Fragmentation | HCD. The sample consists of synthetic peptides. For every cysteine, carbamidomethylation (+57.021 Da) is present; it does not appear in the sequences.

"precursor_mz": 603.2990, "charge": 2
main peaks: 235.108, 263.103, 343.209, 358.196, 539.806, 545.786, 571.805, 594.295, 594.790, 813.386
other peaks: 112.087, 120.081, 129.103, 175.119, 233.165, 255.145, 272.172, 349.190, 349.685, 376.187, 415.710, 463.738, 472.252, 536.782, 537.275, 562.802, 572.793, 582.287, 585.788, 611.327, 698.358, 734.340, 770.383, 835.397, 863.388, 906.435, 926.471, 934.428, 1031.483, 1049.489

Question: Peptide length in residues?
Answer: Residues: 10.

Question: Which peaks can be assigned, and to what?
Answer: [(175.119, "y1 +R"), (272.172, "y2 +P"), (343.209, "y3 +A"), (472.252, "y4 +E"), (358.196, "y6(2+) +SR"), (415.710, "y7(2+) +D"), (545.786, "y9(2+) +FL"), (263.103, "b2 +DF"), (376.187, "b3 +L"), (734.340, "b6 +DSR"), (863.388, "b7 +E"), (934.428, "b8 +A"), (1031.483, "b9 +P"), (255.145, "y2-NH3"), (611.327, "y5-NH3"), (698.358, "y6-NH3"), (349.190, "y6-H2O(2+)"), (349.685, "y6-NH3(2+)"), (813.386, "y7-NH3"), (926.471, "y8-NH3"), (463.738, "y8-NH3(2+)"), (536.782, "y9-H2O(2+)"), (537.275, "y9-NH3(2+)"), (235.108, "a2"), (835.397, "a7"), (906.435, "a8"), (594.295, "precursor-H2O(2+)"), (594.790, "precursor-NH3(2+)"), (112.087, "immonium R-NH3"), (120.081, "immonium F")]

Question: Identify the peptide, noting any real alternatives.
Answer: DFLDSREAPR
Estimated probability: 99%

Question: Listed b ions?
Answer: b2, b3, b6, b7, b8 and b9.

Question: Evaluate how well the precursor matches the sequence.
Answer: Calc. m/z 603.2991, error -0.2 ppm.

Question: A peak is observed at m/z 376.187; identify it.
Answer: Peak m/z 376.187 -> b3: the first 3 residues (DFL), charge 1+.